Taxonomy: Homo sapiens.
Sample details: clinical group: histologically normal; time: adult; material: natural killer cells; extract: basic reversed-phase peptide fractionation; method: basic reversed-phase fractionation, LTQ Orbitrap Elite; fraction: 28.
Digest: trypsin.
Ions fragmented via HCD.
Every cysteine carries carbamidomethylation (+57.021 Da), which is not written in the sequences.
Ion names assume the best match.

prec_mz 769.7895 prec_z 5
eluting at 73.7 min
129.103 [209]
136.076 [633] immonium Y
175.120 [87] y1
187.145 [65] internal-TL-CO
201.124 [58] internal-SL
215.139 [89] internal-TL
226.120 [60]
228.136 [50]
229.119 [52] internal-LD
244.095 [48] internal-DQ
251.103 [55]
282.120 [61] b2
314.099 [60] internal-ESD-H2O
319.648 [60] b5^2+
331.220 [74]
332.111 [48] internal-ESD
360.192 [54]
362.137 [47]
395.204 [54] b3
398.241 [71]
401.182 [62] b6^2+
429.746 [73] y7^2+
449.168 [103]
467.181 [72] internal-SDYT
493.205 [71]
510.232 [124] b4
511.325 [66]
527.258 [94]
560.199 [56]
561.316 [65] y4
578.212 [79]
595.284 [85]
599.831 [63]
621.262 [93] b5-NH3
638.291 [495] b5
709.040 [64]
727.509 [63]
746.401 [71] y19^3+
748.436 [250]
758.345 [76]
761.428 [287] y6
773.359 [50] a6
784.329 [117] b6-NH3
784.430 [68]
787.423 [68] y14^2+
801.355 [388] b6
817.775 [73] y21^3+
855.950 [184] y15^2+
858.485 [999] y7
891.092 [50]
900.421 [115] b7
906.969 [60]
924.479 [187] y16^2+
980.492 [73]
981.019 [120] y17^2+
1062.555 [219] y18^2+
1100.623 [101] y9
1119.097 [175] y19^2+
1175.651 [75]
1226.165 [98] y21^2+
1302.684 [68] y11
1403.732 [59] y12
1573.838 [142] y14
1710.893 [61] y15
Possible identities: {"[Carbamyl]-HTLDQYVESDYTLLYLHHGLTSDNKPSLSWLR": 0.99}
Modified residues: carbamylation on the N-terminus
Formula: C173H258N46O54
Share of listed intensity explained: 74%
Cleavages seen: 20 of 31
Organism: Homo sapiens